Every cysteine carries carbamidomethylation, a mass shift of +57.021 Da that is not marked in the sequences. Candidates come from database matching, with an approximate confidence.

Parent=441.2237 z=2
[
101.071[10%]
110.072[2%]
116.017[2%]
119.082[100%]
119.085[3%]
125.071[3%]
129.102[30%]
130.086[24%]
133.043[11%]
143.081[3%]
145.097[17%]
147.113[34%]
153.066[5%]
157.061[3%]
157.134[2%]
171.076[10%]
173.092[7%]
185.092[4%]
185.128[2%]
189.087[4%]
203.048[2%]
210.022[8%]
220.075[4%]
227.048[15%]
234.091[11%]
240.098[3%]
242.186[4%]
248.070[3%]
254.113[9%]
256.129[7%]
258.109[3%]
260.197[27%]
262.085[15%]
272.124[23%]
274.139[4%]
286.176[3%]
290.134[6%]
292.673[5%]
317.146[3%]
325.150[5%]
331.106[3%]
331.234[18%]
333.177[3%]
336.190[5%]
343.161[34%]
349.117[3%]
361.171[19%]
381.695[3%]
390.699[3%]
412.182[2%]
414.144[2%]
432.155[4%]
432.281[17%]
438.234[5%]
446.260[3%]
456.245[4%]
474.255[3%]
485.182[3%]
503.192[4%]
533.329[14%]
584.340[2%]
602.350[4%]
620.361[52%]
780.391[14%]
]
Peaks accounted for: [(147.11, "y1"), (260.20, "y2"), (331.23, "y3"), (432.28, "y4"), (533.33, "y5"), (620.36, "y6"), (780.39, "y7"), (390.70, "y7++"), (262.09, "b2"), (349.12, "b3"), (129.10, "y1-H2O"), (130.09, "y1-NH3"), (242.19, "y2-H2O"), (602.35, "y6-H2O"), (381.70, "y7-H2O++"), (331.11, "b3-H2O"), (432.16, "b4-H2O"), (234.09, "a2"), (256.13, "int TTA-H2O"), (272.12, "int STT-H2O"), (274.14, "int TTA"), (286.18, "int TAL"), (290.13, "int STT"), (361.17, "int STTA"), (133.04, "imm C(cam)")]
Plausible peptides:
- TCSTTALK	0.99
Modifications: only the fixed ones
Molecular formula: C35H64N10O14S
Precursor mass error: +0.5 ppm
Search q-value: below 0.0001
From protein: Heterochromatin protein 1-binding protein 3 (Hp1bp3, Q3TEA8)
Residues the ladder does not order: none

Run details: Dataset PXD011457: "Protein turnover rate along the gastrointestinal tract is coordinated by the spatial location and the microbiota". The sample was prepared from Mus musculus. The study measures protein turnover and expression of intestinal epithelial cell proteins in mice by in vivo stable isotope labelling over time. Five intestinal segments are compared, and germ-free mice are compared with conventionally raised mice. Recorded for this sample: fraction: SAX fraction pH 11. Proteins were digested with trypsin. Fragmentation method: HCD.